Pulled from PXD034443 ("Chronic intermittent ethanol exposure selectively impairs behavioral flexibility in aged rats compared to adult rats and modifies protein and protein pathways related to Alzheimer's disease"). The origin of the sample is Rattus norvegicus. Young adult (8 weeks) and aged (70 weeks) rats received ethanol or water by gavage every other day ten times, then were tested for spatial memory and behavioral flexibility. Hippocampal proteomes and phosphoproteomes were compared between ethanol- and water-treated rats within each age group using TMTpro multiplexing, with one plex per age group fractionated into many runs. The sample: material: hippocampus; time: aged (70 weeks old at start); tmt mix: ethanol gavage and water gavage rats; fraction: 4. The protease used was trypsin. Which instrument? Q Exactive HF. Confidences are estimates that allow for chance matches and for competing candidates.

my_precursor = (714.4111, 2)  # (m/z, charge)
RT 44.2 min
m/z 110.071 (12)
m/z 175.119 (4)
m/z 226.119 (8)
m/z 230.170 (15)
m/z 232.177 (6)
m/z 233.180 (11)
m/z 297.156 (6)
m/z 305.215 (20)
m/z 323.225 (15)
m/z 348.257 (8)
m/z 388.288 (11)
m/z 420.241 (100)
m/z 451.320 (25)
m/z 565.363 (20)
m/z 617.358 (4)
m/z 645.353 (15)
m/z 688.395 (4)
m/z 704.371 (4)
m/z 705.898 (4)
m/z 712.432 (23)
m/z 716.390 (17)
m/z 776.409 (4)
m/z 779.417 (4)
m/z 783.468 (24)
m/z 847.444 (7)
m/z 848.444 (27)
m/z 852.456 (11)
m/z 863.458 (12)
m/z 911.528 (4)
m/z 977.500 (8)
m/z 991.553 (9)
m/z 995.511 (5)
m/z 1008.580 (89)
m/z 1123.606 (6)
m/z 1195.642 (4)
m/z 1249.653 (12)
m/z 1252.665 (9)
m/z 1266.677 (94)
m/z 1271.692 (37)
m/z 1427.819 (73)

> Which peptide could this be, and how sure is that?
1. (+304.21)-DPQAFNK(+304.21) (confidence 99%)

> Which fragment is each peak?
226.119 internal PQ, 297.156 internal PQA, 305.215 tag ion, 420.241 b1, 451.320 y1, 565.363 y2, 617.358 a3, 645.353 b3, 688.395 a4, 705.898 p-NH3²⁺, 712.432 y3, 716.390 b4, 783.468 y4, 863.458 b5, 911.528 y5, 977.500 b6, 991.553 y6-NH3, 1008.580 y6, 1427.819 p

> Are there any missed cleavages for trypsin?
Zero missed sites.

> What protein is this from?
DmX-like protein 1 (Dmxl1, A0A8I5ZU67), residues 1385 to 1391.

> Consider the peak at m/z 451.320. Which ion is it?
At m/z 451.320 the ion is y1, which denotes the last residue (K), charge 1+.

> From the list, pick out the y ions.
y1, y2, y3, y4, y5 and y6.